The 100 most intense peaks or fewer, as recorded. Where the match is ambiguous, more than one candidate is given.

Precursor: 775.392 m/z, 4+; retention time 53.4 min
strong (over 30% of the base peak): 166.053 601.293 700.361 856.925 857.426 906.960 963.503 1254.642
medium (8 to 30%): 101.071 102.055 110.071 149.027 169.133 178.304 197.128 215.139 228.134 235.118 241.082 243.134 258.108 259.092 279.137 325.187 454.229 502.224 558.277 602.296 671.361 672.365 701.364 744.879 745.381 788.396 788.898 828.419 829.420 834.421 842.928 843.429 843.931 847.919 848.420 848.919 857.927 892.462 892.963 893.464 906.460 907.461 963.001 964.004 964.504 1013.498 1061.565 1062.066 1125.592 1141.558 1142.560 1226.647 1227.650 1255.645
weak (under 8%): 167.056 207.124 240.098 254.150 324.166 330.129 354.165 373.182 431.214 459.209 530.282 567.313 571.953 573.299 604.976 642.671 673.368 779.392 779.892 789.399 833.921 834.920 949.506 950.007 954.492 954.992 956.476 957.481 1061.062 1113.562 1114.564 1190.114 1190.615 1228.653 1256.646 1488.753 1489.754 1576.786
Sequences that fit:
1. TRDEVVQQGQLPHSHVLPVQELEEALM[Oxidation] (high)
Calculated monoisotopic mass: 3097.5502 Da; Share of listed intensity explained: 75%; Bond coverage: 17 of 26; Protein match: Rhodanese domain-containing protein (O3P69_019062, A0AAW0T782); Species: Scylla paramamosain; Stretches of unproven order: T1-D3, P12-H13, P18-V19, Q20-A25
Peak annotations:
101.071 → immonium Q
102.055 → immonium E
110.071 → immonium H
166.053 → y1
167.056 → y1 isotope
215.139 → y2-CH4SO
279.137 → y2
324.166 → internal-SHV
325.187 → internal-PVQ
330.129 → internal-EEA
373.182 → b3
454.229 → internal-PVQE
459.209 → internal-PHSH
502.224 → b4
558.277 → internal-PHSHV
567.313 → internal-PVQEL
573.299 → a5
601.293 → b5
602.296 → b5 isotope
671.361 → internal-PHSHVL
672.365 → a6
673.368 → a6 isotope
700.361 → b6
701.364 → b6 isotope
744.879 → b13++
745.381 → b13++ isotope
779.392 → b14-H2O++
779.892 → b14-H2O++ isotope
788.396 → b14++
788.898 → b14++ isotope
789.399 → b14++ 2nd isotope
828.419 → b7
829.420 → b7 isotope
847.919 → b15-H2O++
848.420 → b15-H2O++ isotope
848.919 → b15-H2O++ 2nd isotope
856.925 → b15++
857.426 → b15++ isotope
857.927 → b15++ 2nd isotope
906.460 → b16++
906.960 → b16++ isotope
907.461 → b16++ 2nd isotope
954.492 → b17-NH3++
954.992 → b17-NH3++ isotope
956.476 → b8
957.481 → b8 isotope
963.001 → b17++
963.503 → b17++ isotope
964.004 → b17++ 2nd isotope
964.504 → b17++ 3rd isotope
1013.498 → b9
1061.062 → b19++
1061.565 → b19++ isotope
1062.066 → b19++ 2nd isotope
1113.562 → a10
1114.564 → a10 isotope
1141.558 → b10
1142.560 → b10 isotope
1226.647 → a11
1227.650 → a11 isotope
1228.653 → a11 2nd isotope
1254.642 → b11
1255.645 → b11 isotope
1256.646 → b11 2nd isotope
1488.753 → b13
1489.754 → b13 isotope

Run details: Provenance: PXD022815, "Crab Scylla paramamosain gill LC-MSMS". Sampled organism(s): Scylla paramamosain. Enzyme used for proteolysis: trypsin. Precursors were fragmented using HCD; instrument: Orbitrap Fusion Lumos.